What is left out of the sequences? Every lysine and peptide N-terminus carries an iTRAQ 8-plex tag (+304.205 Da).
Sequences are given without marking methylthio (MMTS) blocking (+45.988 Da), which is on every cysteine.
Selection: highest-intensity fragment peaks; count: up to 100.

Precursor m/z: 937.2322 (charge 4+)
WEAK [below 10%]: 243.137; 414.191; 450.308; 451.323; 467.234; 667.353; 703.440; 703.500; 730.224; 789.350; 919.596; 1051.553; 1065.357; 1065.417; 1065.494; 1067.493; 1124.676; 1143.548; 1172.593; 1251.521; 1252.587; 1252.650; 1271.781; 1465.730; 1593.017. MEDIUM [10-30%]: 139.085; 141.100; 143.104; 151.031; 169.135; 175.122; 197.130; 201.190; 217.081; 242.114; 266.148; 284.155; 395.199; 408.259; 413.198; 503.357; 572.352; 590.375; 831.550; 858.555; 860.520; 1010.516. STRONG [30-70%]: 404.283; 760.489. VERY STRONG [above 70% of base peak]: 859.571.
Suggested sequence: VVSIGVPVSELLDDPSGPAGSLTSVEFCGGTHLR, probability 60%
Assigned peaks: y1 at 175.122, y7 at 789.350, y21 2+ at 1067.493, b1 at 404.283, b2 at 503.357, b3 at 590.375, b5 at 760.489, b6 at 859.571, b9-H2O at 1124.676, int. PSG at 242.114

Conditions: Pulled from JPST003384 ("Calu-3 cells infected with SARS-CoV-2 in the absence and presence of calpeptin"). The sample was obtained from Homo sapiens. The study examines how the proteome of the human lung adenocarcinoma cell line Calu-3 changes on SARS-CoV-2 infection. Infection was done with and without calpeptin, a cysteine protease inhibitor that acts on the viral protease Mpro and on host cathepsin L and calpain. Each sample was fractionated, apparently by cation exchange, and the fractions were analysed by LC-MS/MS. Sample details: strain: Calu-3; material: cells. Proteolysis was carried out with trypsin. Acquisition was done on TripleTOF 5600.